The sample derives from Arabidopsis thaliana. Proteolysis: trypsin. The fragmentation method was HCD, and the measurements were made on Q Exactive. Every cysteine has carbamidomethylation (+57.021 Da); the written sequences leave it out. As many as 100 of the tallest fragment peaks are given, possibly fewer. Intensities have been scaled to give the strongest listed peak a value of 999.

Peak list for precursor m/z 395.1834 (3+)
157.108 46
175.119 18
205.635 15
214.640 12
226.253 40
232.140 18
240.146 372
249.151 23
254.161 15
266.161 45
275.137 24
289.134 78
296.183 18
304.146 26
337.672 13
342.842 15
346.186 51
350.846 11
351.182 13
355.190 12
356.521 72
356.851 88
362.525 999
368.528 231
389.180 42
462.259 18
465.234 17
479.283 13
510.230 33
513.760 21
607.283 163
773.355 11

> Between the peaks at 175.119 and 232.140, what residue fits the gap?
Here the gap is 57.021, a match for glycine (G) with its residue mass of 57.021.

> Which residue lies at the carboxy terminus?
Residue: arginine (R).

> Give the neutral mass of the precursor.
1182.528 Da = 3 × (m/z − 1.00728).

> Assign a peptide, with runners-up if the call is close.
RRPS(ph)PDYGR [secure, 99%]

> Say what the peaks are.
157.11 b2 2+
175.12 y1
205.64 b3 2+
232.14 y2
240.15 b4-H3PO4 2+
254.16 int(RP)
289.13 b4 2+
296.18 b2-NH3
304.15 y5 2+
346.19 b6-H3PO4 2+
362.53 precursor-H3PO4 3+
389.18 precursor-H2O 3+
465.23 y8-H3PO4 2+
479.28 b4-H3PO4
510.23 y4
607.28 y5
773.36 y7-H3PO4

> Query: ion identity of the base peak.
At m/z 362.525: precursor-H3PO4 3+, corresponding to the whole peptide after loss of phosphoric acid.

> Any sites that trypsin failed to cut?
1 missed: after R1.

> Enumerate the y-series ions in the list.
y1, y2, y4 and y5.

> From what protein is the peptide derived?
Serine/arginine-rich splicing factor RS31 (RS31, P92964), residues 188 to 196; the same sequence is also encoded elsewhere (other genes: 1).